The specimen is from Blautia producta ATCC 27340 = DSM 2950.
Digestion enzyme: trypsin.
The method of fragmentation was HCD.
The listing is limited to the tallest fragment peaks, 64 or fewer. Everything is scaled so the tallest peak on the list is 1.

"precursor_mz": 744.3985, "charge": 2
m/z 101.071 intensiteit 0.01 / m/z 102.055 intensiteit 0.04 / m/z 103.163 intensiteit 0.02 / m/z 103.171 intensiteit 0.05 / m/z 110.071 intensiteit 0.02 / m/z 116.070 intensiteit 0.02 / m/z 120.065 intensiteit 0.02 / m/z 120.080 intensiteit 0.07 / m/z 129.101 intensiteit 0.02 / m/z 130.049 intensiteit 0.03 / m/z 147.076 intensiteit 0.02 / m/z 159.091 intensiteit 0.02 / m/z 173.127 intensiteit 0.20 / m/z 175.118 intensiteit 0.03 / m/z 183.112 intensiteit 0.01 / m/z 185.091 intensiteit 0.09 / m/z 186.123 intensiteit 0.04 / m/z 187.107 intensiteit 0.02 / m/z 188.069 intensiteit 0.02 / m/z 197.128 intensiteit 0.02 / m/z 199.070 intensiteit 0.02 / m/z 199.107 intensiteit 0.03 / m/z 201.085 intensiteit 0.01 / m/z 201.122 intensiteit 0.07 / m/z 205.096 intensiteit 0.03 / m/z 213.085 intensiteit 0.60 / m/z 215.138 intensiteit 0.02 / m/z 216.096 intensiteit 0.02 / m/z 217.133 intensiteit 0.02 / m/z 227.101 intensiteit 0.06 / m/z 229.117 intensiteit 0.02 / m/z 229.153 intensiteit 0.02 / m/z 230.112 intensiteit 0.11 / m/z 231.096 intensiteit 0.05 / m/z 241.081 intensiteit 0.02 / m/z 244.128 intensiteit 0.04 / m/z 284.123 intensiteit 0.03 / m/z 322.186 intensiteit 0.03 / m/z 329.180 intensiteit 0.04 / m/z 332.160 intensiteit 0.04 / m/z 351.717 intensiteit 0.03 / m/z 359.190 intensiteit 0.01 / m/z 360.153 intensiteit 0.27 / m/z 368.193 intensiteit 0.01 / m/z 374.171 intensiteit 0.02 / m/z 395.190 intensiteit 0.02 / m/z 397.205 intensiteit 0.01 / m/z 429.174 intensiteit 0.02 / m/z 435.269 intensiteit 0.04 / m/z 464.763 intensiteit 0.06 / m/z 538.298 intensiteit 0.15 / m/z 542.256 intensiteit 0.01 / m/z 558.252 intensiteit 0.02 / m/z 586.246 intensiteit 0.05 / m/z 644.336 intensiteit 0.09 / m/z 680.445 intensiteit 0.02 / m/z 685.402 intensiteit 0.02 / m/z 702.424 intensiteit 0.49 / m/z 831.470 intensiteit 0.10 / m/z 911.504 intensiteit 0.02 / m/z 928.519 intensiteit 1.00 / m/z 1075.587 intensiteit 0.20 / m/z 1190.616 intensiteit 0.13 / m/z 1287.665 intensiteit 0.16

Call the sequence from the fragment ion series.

The precursor, m/z 744.3985 with charge state 2+, has neutral mass 1486.782 Da.

The y ladder begins at 19.018 (water plus a proton) and is read from the C-terminus:
y1 175.118: +156.100 = R
y2 322.186: +147.068 = F
y3 435.269: +113.083 = L/I
y 702.424: +267.155 = residues not identified by this step
y 831.470: +129.046 = E
y 928.519: +97.049 = P
y 1075.587: +147.068 = F
y 1190.616: +115.029 = D
y 1287.665: +97.049 = P
From the last y ion to the intact peptide (MH+): 200.12 = a gap (could be L/I + S, or T + V, in either order)

Putting the steps together: (200.12 Da)PDFPE(267.155 Da)LFR. This is not a full sequence. L is written for L/I.

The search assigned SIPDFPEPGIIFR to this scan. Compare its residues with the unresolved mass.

200.12 = SI (calculated 200.116)
267.155 = PGI (calculated 267.158)
Whole peptide: calculated 1486.782 Da, measured 1486.782.

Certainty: secure, 99%
Annotation:
immonium E	102.055
immonium F	120.080
a2+	173.127
y1+	175.118
b2-H2O+	183.112
internal PD-CO	185.091
internal PE-CO	199.107
b2+	201.122
internal PD	213.085
internal PE	227.101
internal EPG	284.123
y2+	322.186
y6++	351.717
internal PDF	360.153
internal FPE	374.171
b4-H2O+	395.190
internal EPGI	397.205
y3+	435.269
y8++	464.763
y9++	538.298
b5-H2O+	542.256
internal PDFPE	586.246
y11++	644.336
y6-NH3+	685.402
y6+	702.424
y7+	831.470
y8+	928.519
y9+	1075.587
y10+	1190.616
y11+	1287.665